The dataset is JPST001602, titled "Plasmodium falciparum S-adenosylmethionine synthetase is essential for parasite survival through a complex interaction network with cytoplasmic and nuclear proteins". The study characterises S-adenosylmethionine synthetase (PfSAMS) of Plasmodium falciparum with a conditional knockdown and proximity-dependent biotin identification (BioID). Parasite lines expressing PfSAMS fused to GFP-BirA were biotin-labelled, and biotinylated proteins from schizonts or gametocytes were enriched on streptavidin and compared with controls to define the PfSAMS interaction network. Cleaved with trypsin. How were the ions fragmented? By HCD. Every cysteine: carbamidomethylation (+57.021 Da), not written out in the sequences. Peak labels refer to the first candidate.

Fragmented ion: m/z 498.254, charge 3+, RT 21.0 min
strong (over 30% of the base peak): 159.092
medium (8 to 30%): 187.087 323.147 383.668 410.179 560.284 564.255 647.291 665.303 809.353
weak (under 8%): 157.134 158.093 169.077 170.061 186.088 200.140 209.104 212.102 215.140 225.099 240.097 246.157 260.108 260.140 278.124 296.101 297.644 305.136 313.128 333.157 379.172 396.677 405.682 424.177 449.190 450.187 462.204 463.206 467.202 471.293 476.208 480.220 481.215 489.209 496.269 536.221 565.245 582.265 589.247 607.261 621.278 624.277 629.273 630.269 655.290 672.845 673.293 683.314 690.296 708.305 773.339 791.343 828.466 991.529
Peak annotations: 647.291 = b(5)-18, 665.303 = b(5), 471.293 = y(4), 828.466 = y(7), 672.845 = y(11)-17^2, 991.529 = y(8), 496.269 = y(8)^2, 260.108 = b(2)
Best match: MQELYNDKPNLK, probability 90%
Modified residues: none
Molecular formula: C65H105N17O21S
Observed mass: 1491.740 Da
Order not shown by the fragments: M1-Q2, E3-L4, N6-K8, P9-K12